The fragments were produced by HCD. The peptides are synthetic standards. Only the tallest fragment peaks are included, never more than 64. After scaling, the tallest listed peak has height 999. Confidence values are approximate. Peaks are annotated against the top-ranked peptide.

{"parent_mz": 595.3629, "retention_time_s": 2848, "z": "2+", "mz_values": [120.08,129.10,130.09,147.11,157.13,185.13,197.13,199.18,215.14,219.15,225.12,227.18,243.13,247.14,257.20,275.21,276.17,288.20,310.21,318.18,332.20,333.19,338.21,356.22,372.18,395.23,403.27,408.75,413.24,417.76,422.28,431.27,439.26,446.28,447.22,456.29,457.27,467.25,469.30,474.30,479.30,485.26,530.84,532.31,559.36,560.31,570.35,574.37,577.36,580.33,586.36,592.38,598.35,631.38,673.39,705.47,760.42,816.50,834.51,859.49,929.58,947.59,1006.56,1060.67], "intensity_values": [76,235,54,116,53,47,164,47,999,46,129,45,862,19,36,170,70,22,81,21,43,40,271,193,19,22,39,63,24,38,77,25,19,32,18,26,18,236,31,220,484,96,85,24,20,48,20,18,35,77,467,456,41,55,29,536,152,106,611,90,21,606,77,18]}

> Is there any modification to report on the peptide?
Nope.

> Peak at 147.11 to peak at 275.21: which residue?
The difference is 128.10, which corresponds to lysine (K), residue mass 128.09.

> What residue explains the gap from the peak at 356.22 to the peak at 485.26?
With a residue mass of 129.04, glutamate (E) matches the gap of 129.04.

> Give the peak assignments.
147.11,y1 +K
275.21,y2 +K
422.28,y3 +F
479.30,y4 +G
592.38,y5 +L
705.47,y6 +L
834.51,y7 +E
417.76,y7^2
947.59,y8 +L
474.30,y8^2
1060.67,y9 +L
530.84,y9^2
243.13,b2 +EL
356.22,b3 +L
485.26,b4 +E
598.35,b5 +L
129.10,y1-18
130.09,y1-17
257.20,y2-18
816.50,y7-18
408.75,y7-18^2
929.58,y8-18
225.12,b2-18
338.21,b3-18
467.25,b4-18
580.33,b5-18
215.14,a2
457.27,a4
570.35,a5
586.36,precursor-18^2
199.18,int. LL-28
227.18,int. LL
276.17,int. FK
318.18,int. LGF
333.19,int. GFK
413.24,int. ELLG
446.28,int. LGFK
469.30,int. LLEL
120.08,immonium F

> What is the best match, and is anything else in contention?
ELLELLGFKK
Match confidence: 0.99
Also possible: -
Likely interfering peptide: ALFVETLELR [z=2] - b2 185.13, y2 288.20, b3 332.20, b4 431.27, b5 560.31, y5 631.38, y6 760.42, y7 859.49, y8 1006.56